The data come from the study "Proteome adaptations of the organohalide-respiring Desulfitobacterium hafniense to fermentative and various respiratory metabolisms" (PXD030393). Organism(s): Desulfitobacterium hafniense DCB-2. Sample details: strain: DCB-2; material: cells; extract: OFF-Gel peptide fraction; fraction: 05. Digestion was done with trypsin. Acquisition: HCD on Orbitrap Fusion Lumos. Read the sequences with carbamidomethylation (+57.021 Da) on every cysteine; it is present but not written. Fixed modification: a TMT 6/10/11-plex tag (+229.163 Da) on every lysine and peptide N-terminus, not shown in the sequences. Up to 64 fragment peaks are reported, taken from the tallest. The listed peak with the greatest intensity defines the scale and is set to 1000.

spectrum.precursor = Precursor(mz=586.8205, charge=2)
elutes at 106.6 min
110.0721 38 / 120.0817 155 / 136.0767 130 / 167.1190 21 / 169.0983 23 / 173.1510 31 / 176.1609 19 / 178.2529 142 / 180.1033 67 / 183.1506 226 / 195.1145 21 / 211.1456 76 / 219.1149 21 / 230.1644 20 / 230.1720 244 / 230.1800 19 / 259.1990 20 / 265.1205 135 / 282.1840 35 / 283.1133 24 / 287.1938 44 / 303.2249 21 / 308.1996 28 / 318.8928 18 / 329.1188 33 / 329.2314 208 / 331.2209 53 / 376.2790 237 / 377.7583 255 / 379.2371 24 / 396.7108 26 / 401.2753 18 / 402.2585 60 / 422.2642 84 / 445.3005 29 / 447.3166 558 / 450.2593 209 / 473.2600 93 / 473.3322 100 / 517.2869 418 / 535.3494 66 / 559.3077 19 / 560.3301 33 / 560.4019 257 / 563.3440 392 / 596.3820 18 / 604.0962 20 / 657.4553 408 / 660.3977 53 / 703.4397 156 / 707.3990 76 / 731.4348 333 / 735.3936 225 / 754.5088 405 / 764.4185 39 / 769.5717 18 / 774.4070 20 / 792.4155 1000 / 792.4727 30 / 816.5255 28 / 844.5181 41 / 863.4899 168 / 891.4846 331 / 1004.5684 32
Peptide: GYLPALM[Oxidation]Y
Assignment confidence: confident, 99%
Calculated mass: 1171.6150 Da | Taxon: Desulfitobacterium hafniense
Ion assignments: b3 563.3440; b5 731.4348; cleaved tag 230.1720; b2 450.2593; a5 703.4397; y2-CH4SO 265.1205; imm Y 136.0767; a2 422.2642; a3 535.3494; b4 660.3977; b1 287.1938; b6 844.5181; y2 329.1188; a6 816.5255; a1 259.1990